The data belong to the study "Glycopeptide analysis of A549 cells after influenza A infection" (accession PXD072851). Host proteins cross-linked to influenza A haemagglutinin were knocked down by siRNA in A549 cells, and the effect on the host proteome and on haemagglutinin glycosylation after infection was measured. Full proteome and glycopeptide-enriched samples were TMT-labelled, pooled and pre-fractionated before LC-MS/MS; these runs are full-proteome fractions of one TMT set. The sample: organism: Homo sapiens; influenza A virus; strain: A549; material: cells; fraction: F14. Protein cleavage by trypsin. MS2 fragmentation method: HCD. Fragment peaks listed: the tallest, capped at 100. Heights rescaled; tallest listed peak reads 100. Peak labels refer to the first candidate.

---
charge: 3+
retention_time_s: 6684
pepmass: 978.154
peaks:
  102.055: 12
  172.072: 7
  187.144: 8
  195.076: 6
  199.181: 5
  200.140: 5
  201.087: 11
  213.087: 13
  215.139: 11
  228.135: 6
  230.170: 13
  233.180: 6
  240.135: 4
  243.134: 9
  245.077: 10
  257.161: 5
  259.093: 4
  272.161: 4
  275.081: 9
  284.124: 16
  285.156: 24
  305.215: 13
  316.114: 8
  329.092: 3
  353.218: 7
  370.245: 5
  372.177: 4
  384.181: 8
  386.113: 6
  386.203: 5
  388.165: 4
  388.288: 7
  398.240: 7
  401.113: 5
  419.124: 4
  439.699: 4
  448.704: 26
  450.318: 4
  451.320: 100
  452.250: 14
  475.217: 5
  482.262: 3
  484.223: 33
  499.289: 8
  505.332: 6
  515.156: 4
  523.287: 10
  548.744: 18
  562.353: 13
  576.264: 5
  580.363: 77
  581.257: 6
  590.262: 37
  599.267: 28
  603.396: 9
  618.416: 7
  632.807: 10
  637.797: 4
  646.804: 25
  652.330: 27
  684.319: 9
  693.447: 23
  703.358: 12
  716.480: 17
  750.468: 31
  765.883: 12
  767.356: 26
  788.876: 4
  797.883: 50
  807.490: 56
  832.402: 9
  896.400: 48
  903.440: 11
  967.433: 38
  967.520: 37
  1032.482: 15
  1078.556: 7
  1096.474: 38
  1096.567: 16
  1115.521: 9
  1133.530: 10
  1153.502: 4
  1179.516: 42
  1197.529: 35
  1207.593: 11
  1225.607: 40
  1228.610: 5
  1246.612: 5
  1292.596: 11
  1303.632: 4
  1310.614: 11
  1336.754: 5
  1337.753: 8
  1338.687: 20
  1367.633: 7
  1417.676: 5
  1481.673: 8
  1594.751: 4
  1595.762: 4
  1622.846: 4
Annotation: y(1) (451.320), y(2) (580.363), y(3) (693.447), y(4) (750.468), y(5) (807.490), y(6) (967.520), y(7) (1096.567), y(8) (1225.607), y(9) (1338.687), y(12) (1622.846), b(1) (452.250), b(2) (523.287), b(3) (652.330), b(4) (767.356), b(5) (896.400), b(6) (967.433), b(7) (1096.474), b(8) (1197.529), b(9) (1310.614), b(10) (1367.633), b(11) (1481.673), b(12) (1594.751), y(2)-H2O (562.353), y(7)-H2O (1078.556), y(8)-H2O (1207.593), b(4)-CH4SO (703.358), b(5)-CH4SO (832.402), b(6)-CH4SO (903.440), b(7)-CH4SO (1032.482), b(8)-CH4SO (1133.530), b(8)-H2O (1179.516), b(9)-CH4SO (1246.612), b(9)-H2O (1292.596), b(10)-CH4SO (1303.632), b(11)-CH4SO (1417.676), int. GN (172.072), int. TI-CO (187.144), int. NL-CO (200.140), int. AE (201.087), int. TI (215.139), int. NL (228.135), int. IE (243.134), int. ED (245.077), int. EE (259.093), int. TIG (272.161), int. C(+57.02)GG (275.081), int. IGN (285.156), int. AED (316.114), int. IEE (372.177), int. TIGN (386.203), int. C(+57.02)GGL (388.165), int. IGNL (398.240), int. EEC(+57.02)-H2O (401.113), int. EEC(+57.02) (419.124), immonium E (102.055), cleaved tag (305.215), b(12) isotope (1595.762)
Sequences that fit:
- (+304.21)-M(+15.99)AEDEAETIGNLIEEC(+57.02)GGLEK(+304.21) | 99%
PTMs: a TMTpro tag on the N-terminus, oxidation on M1, carbamidomethylation on C16 and a TMTpro tag on K21 | Formula: C110[13C]14H204N26[15N]4O46S2 | Theoretical neutral mass: 2931.4339 Da | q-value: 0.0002 | Protein: Importin subunit alpha-3 (KPNA4, O00629) | Protein positions: 441-461 | Species: Homo sapiens | Precursor neutral mass: 2931.440 Da | Stretches of unproven order: none